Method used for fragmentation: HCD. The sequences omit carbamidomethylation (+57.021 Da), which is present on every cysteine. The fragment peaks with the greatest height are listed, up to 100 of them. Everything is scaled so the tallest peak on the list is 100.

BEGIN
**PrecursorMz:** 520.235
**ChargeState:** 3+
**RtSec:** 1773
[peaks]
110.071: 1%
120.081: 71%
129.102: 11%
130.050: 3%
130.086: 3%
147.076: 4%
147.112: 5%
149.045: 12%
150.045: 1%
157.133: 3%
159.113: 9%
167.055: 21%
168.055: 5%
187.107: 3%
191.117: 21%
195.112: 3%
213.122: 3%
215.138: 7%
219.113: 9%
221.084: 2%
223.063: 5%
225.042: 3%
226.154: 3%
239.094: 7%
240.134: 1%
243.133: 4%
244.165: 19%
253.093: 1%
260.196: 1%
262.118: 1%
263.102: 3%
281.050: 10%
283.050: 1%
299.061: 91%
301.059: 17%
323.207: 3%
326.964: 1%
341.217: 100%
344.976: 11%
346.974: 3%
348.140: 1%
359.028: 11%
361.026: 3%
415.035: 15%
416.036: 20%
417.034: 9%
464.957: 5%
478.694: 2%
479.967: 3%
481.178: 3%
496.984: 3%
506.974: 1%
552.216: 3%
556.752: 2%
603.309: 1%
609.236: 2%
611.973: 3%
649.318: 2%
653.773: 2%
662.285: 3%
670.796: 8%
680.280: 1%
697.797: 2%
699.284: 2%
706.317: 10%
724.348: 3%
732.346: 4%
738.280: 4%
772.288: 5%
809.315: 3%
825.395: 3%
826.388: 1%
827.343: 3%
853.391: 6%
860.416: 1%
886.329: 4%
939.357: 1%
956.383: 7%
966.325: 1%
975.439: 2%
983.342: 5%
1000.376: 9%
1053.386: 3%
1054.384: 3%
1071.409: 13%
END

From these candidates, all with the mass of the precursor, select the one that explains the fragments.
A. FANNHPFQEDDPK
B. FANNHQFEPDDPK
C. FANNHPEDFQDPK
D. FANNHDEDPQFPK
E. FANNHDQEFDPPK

(E)
Matches among the b and y ions: 7 for A, 7 for B, 7 for C, 9 for D and 15 for E.

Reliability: near certain, 99%
Ion assignments:
y3 341.217
imm F 120.081
a2 191.117
y2 244.165
y1-H2O 129.102
y12(2+) 706.317
b2 219.113
y11(2+) 670.796
b8 956.383
y1 147.112
y6 732.346
y3-H2O 323.207
FD internal 263.102
b7 827.343
y2-H2O 226.154
PP internal 195.112
y11-NH3(2+) 662.285
y1-NH3 130.086
NNHD internal 481.178
b6 699.284
y8 975.439
b8(2+) 478.694
y9(2+) 556.752
b12-H2O(2+) 697.797
imm H 110.071
b8-NH3 939.357
y7 860.416
HD internal 253.093
y5 603.309